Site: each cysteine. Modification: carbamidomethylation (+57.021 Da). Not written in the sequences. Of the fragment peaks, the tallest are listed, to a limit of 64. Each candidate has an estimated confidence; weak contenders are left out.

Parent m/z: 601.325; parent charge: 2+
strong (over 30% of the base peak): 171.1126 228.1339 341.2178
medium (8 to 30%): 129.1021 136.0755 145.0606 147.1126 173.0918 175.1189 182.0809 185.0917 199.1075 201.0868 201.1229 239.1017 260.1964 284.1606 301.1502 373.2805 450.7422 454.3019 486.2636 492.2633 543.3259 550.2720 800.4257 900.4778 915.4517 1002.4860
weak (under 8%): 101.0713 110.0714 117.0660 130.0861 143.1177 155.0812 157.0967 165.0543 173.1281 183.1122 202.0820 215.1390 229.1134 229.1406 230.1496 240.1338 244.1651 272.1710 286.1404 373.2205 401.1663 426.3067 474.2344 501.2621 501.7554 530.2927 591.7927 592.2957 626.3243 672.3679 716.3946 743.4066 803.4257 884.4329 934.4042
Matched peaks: 301.1502 = y3 +PAN | 530.2927 = y5 +TK | 716.3946 = y7 +SV | 803.4257 = y8 +S | 900.4778 = y9 +P | 450.7422 = y9 2+ | 501.2621 = y10 2+ +T | 201.1229 = b2 +LS | 492.2633 = y10-H2O 2+ | 183.1122 = b2-H2O | 284.1606 = b3-H2O | 173.1281 = a2
Peptide candidates: {"LSTPSSVTKPAN": 0.90}
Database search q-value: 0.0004
Organism: Homo sapiens
Peptide ends: one end was not made by the enzyme
Residues the ladder does not order: L1-S2, S6-V7, T8-K9, P10-N12

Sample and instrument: Species: Homo sapiens. Sample conditions: strain: HEK293T; material: cell lysate; extract: anti-FLAG immunoprecipitate, 3×FLAG peptide eluate; time: 48 h after transfection. Proteins were proteolysed with trypsin. Instrument = Q Exactive HF; fragmentation = HCD.